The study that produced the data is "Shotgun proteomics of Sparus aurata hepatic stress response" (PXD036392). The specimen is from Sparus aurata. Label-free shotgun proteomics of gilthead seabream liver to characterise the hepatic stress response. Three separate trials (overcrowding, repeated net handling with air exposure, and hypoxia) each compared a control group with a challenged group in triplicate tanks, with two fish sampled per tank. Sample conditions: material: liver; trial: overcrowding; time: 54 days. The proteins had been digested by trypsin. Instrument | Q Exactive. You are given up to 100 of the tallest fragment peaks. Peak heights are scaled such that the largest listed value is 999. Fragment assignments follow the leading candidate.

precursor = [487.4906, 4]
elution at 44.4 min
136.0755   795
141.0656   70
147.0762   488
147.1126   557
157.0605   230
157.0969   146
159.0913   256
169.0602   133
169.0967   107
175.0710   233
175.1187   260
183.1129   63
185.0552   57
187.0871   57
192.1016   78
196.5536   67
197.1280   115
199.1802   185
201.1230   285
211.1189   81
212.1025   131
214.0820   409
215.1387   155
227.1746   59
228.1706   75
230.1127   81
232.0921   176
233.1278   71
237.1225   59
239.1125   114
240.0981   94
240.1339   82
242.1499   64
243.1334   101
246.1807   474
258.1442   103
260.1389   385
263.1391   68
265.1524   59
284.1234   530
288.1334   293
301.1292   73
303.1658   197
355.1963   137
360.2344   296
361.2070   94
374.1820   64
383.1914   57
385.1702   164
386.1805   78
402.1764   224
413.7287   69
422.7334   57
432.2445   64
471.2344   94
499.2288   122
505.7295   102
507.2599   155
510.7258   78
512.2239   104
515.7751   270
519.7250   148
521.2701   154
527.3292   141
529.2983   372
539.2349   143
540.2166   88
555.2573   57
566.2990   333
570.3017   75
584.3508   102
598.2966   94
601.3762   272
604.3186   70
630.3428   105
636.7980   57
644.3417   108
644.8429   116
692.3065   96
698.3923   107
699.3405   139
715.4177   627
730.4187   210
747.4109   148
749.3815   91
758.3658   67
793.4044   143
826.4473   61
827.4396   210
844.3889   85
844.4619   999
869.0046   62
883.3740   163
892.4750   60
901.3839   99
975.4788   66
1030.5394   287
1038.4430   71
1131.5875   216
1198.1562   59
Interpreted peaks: 136.0755 is Imm-Y; 147.1126 is y1; 169.0602 is b2-NH3; 228.1706 is y2-H2O; 239.1125 is b3-H2O; 240.0981 is b3-NH3; 246.1807 is y2; 265.1524 is y5 2+; 284.1234 is int(PAD); 361.2070 is y3; 383.1914 is int(PADV); 385.1702 is int(TPAD); 402.1764 is b4-H2O; 432.2445 is y4; 499.2288 is int(HPYT); 519.7250 is b9-NH3 2+; 529.2983 is y5; 539.2349 is b5-H2O; 540.2166 is b5-NH3; 598.2966 is int(PYTHV); 630.3428 is y6; 793.4044 is y7; 892.4750 is y8; 901.3839 is b8-NH3; 1038.4430 is b9-NH3
ID: QGAYHPYTHVYTPADVK (very high)
Molecular formula: C90H127N23O26
Monoisotopic mass: 1945.9323 Da
Precursor error: +0.5 ppm
Share of listed intensity explained: 29%
Bonds covered: 8 of 16
Probably mixed in: SSGVTWENLQGKR [z=3] - 175.0710 is b2; 175.1187 is y1; 232.0921 is b3; 360.2344 is y3; 601.3762 is y5; 715.4177 is y6; 844.4619 is y7; 1030.5394 is y8; 1131.5875 is y9